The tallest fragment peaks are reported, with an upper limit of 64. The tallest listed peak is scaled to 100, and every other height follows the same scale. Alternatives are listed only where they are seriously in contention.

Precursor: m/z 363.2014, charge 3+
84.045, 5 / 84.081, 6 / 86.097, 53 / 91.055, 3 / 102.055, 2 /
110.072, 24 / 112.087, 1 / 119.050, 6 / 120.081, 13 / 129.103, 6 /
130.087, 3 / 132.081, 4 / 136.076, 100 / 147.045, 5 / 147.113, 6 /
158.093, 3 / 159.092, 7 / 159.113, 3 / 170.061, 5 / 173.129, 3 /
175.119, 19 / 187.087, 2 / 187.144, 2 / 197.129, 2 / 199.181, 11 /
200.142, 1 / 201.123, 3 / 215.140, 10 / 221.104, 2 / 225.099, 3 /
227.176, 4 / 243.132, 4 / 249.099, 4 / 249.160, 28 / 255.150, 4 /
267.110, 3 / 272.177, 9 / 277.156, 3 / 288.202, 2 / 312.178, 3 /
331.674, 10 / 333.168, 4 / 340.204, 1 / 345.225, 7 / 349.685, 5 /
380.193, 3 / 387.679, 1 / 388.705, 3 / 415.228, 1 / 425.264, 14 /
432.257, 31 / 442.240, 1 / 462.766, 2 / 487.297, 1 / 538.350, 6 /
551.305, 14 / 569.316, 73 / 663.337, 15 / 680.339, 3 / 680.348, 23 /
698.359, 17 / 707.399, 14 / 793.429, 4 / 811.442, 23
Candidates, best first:
  YILEHSGIR (confidence 0.99)
Chemical formula: C49H78N14O14
Theoretical neutral mass: 1086.5822 Da
Error: +0.2 ppm
Cleavages seen: 8 of 8
Source protein: Fatty acid synthase subunit alpha (SMACR_00841, A0A8S8ZM27)
Residues: 621-629
Protein's organism: Sordaria macrospora
Measured neutral mass: 1086.582 Da
Fragment ions:
  84.045 imm(E-H2O)
  86.097 imm(L/I)
  102.055 imm(E)
  110.072 imm(H)
  112.087 imm(R-NH3)
  136.076 imm(Y)
  158.093 y1-NH3
  175.119 y1
  199.181 IL-CO internal
  215.140 LE-CO internal
  225.099 HS internal
  227.176 IL internal
  243.132 LE internal
  249.099 EH-H2O internal
  249.160 a2
  267.110 EH internal
  277.156 b2
  288.202 y2
  345.225 y3
  349.685 y6++
  380.193 LEH internal
  415.228 y4-NH3
  432.257 y4
  462.766 y8++
  551.305 y5-H2O
  569.316 y5
  680.348 y6-H2O
  698.359 y6
  793.429 y7-H2O
  811.442 y7

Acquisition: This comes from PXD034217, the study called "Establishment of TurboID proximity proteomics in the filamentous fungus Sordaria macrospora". The sample was prepared from Sordaria macrospora. Sample details: material: mycelium; medium: Sordaria Westergaard's medium with 50 nM biotin and 40 mg/L arginine; time: 4 days growth; treatment: biotin boost 10 µM, 30 min; extract: biotin affinity purification (Strep-Tactin). The digesting enzyme was trypsin. Mass spectrometer: Q Exactive HF. Fragments with a clear isotope pattern were recalculated as singly charged ions.